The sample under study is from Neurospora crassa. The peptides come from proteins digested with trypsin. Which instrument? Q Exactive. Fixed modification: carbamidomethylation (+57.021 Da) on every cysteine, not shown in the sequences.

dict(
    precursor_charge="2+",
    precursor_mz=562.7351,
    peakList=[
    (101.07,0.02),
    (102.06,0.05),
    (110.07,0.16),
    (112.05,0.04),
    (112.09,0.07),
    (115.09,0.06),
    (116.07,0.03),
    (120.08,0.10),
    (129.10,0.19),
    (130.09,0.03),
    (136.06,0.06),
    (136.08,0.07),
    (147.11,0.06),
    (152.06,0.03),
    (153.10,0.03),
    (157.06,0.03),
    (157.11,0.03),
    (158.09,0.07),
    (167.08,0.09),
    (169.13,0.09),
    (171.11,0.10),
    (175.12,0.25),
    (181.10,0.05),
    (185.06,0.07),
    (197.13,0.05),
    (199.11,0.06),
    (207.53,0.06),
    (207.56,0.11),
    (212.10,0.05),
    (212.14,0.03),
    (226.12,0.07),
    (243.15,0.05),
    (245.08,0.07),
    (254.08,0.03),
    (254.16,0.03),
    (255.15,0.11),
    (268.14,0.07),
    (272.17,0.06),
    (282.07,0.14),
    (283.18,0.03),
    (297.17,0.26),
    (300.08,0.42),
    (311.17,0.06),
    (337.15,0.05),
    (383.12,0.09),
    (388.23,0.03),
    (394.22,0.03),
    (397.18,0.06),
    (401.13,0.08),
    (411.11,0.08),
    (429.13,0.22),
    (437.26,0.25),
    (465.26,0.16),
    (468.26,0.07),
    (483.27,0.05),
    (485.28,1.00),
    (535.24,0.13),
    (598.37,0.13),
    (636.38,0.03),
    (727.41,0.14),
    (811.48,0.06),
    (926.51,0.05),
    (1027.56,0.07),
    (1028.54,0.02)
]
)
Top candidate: S[Phospho]DDELPGGVR (firm)
Monoisotopic mass: 1123.4547 Da | Precursor error: +0.9 ppm | Share of listed intensity explained: 43% | Backbone bonds with an ion: 5 of 9 | Protein: RNA polymerase-associated protein LEO1 (NCU03315, Q7SEM9) | Position in protein: 322-331 | Specificity: one end was not made by the enzyme | Order not shown by the fragments: S1-D3, G7-V9
Fragment annotation:
ion	m/z
y5	485.28
b3-H3PO4	300.08
y1	175.12
b4-H3PO4	429.13
y7	727.41
y6	598.37
imm R-NH3	112.09
b2-H3PO4	185.06
y5-NH3	468.26
y1-NH3	158.09
int. PGGV	311.17
imm E	102.06
y5^2	243.15
int. PGG	212.10
y4	388.23
y1-H2O	157.11